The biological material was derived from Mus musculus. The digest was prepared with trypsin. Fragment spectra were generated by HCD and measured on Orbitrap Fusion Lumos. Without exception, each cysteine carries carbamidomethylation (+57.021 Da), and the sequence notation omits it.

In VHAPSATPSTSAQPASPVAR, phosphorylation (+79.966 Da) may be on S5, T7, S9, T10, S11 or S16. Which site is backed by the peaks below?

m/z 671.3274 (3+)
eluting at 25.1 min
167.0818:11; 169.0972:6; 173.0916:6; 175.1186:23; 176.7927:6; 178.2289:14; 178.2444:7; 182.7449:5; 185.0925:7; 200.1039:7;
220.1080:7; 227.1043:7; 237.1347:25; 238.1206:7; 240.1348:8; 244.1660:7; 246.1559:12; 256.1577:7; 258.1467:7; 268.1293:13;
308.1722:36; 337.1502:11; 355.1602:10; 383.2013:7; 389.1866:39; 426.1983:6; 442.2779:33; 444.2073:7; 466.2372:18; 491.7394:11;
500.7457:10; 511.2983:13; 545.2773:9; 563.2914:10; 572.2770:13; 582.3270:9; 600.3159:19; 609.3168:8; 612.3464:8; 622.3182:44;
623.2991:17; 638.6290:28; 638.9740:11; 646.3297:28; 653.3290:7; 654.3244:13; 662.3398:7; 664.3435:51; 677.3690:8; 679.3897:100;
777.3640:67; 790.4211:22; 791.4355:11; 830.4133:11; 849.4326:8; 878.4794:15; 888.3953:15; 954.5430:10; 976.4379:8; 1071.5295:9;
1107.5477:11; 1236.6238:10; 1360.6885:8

The evidence from y7^2 at 389.1866, y7 at 777.3640 and b12 at 1107.5477 fits S16 and not S11. Ion evidence (y7^2 at 389.1866, y7 at 777.3640 and b12 at 1107.5477) fits S16, not T10. Localization to S16 is in line with y7^2 at 389.1866, y7 at 777.3640 and b12 at 1107.5477; localization to S9 is not. VHAPSATPSTSAQPAS[+79.9663]PVAR, with S16 as the site.

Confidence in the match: 0.99
Labelled peaks: int. PS-H2O 167.0818; int. AP 169.0972; int. AT 173.0916; y1 175.1186; int. PS 185.0925; int. AQ 200.1039; b2 237.1347; y2 246.1559; b3 308.1722; y7^2 389.1866; y4 442.2779; y8-H2O^2 444.2073; b10-H2O^2 466.2372; y5-H3PO4 511.2983; b6-H2O 545.2773; b6 563.2914; b7-H2O 646.3297; b7 664.3435; y7-H3PO4 679.3897; y7 777.3640; b9-H2O 830.4133; y9-H3PO4 878.4794; y8-NH3 888.3953; b12 1107.5477